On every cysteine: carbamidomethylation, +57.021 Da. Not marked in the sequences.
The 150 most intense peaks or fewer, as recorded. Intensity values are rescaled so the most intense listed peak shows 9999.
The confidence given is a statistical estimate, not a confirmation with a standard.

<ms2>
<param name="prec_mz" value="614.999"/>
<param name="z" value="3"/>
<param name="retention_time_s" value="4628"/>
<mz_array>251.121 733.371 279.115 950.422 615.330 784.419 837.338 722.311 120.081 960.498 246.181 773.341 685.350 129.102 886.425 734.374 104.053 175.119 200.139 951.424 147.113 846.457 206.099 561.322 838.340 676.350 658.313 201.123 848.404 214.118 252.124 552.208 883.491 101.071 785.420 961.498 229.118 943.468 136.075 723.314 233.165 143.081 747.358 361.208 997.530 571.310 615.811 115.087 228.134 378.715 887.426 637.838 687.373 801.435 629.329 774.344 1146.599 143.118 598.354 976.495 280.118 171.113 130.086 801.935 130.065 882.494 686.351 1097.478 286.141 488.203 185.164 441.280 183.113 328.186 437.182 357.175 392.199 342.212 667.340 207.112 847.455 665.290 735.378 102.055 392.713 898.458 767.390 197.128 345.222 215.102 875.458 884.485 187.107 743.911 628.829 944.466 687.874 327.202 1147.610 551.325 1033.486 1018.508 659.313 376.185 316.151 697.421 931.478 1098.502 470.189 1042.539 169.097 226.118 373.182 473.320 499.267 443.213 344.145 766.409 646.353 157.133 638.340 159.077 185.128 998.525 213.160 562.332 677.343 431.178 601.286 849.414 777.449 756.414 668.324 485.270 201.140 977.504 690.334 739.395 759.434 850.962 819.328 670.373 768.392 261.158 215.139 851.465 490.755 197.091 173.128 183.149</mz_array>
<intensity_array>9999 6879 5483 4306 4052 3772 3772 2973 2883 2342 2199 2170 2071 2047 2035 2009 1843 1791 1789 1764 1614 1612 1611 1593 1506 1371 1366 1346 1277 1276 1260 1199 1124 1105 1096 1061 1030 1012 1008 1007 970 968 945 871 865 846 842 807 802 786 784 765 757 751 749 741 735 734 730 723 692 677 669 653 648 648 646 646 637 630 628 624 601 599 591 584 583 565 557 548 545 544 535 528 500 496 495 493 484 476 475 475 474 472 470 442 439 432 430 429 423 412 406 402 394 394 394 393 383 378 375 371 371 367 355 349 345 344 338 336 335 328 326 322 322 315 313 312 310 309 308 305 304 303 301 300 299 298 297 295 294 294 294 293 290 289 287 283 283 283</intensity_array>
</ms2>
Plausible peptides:
* VNKVEDVVNLGDSLDVK - high, 99%
PTMs: none
Calculated monoisotopic mass: 1841.9735 Da
Backbone bonds with an ion: 13 of 16
Marked peaks: 102.06: immonium E, 129.10: y1-H2O, 130.09: y1-NH3, 147.11: y1, 197.09: b2-NH3, 214.12: b2, 246.18: y2, 286.14: int(LGD), 316.15: int(DSL), 327.20: int(VNL), 328.19: int(LDV), 342.21: b3, 344.15: int(VED), 361.21: y3, 392.71: b7^2+, 431.18: int(DSLD), 441.28: b4, 443.21: int(VEDV), 490.76: b9-NH3^2+, 499.27: b9^2+, 561.32: y5, 571.31: y11-NH3^2+, 667.34: b6-H2O, 668.32: b6-NH3, 676.35: y6, 685.35: b6, 686.35: b6 isotope, 733.37: y7, 734.37: y7 isotope, 735.38: y7 2nd isotope, 766.41: b7-H2O, 767.39: b7-NH3, 768.39: b7-NH3 isotope, 784.42: b7, 785.42: b7 isotope, 846.46: y8, 847.46: y8 isotope, 883.49: b8, 943.47: y9-NH3, 944.47: y9-NH3 isotope, 960.50: y9, 961.50: y9 isotope, 997.53: b9, 998.53: b9 isotope, 1042.54: y10-NH3

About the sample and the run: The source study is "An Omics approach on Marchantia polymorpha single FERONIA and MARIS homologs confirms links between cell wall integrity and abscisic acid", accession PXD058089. Sample species: Marchantia polymorpha. Recorded for this sample: run type: fraction series; material: thallus with rhizoids; pooled conditions: Tak-1, Tak-2, Mpfer-1, Mpmri-1; extract: strong cation exchange fractionation; fraction: SCX fraction 7. Proteins were subjected to digestion with trypsin. Acquired on Q Exactive Plus with HCD.